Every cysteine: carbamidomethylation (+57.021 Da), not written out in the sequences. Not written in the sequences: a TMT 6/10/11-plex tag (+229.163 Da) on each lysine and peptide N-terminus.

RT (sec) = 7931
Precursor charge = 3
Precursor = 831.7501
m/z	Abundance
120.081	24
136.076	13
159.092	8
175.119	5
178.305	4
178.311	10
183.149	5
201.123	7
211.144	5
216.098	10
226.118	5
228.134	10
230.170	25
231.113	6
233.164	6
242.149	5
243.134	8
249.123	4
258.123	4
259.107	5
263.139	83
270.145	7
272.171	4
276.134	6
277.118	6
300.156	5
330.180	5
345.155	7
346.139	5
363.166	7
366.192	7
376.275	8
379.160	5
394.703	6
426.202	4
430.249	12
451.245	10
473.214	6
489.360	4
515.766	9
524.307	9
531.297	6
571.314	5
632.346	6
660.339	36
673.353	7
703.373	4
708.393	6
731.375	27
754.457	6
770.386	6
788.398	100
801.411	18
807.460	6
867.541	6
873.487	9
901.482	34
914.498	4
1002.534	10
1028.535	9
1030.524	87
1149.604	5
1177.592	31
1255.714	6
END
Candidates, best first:
- AETEAGLEFISTVQFSQYPF 99%
Chemical formula: C113[13C]4H170N23[15N]O36
Theoretical neutral mass: 2492.2314 Da
Mass error: -1.2 ppm
Intensity explained: 74%
From protein: Microsomal triglyceride transfer protein large subunit (Mttp, O08601)
Location: 804-823
Species: Mus musculus
Neutral mass: 2492.228 Da
Specificity: one end was not made by the enzyme
Fragment annotation:
120.081: Imm-F
136.076: Imm-Y
201.123: internal IS
216.098: internal SQ
228.134: internal VQ
230.170: cleaved tag
242.149: internal AGL
243.134: internal LE
249.123: internal EF-28
259.107: internal EF-18
263.139: y2
276.134: internal QF
277.118: internal EF
300.156: internal GLE
345.155: internal QFS-18
363.166: internal QFS
379.160: internal SQY
426.202: y3
430.249: b2
531.297: b3
632.346: a4
660.339: b4
731.375: b5
770.386: b6-18
788.398: b6
873.487: a7
901.482: b7
1002.534: a8
1030.524: b8
1149.604: a9
1177.592: b9

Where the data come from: The sample under study is from Mus musculus. Sample conditions: material: jejunal tissue. Digest: trypsin. MS/MS on Orbitrap Fusion Lumos, fragmentation by HCD.